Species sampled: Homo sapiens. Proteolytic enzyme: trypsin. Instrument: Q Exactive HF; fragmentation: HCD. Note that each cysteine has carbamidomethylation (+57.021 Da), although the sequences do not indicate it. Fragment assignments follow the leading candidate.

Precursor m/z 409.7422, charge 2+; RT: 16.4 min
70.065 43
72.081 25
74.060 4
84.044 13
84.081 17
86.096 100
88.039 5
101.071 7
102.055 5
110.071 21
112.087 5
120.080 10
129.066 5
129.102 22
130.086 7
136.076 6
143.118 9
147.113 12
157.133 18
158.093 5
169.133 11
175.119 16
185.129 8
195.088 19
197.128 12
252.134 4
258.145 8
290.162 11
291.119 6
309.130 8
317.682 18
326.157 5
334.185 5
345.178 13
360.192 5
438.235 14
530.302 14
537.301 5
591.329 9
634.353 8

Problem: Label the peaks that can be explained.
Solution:
ion	m/z
y1	147.113
y3	438.235
y4	537.301
y5	634.353
y5^2+	317.682
b2	185.129
y1-H2O	129.102
y1-NH3	130.086
y2-NH3	258.145
a2	157.133
int PV-CO	169.133
int PV	197.128
int PVY	360.192
imm. P	70.065
imm. V	72.081
imm. Q-NH3	84.044
imm. K-NH3	84.081
imm. L/I	86.096
imm. Q	101.071
imm. Y	136.076

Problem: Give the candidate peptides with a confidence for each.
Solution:
#1 LAPVYQK - high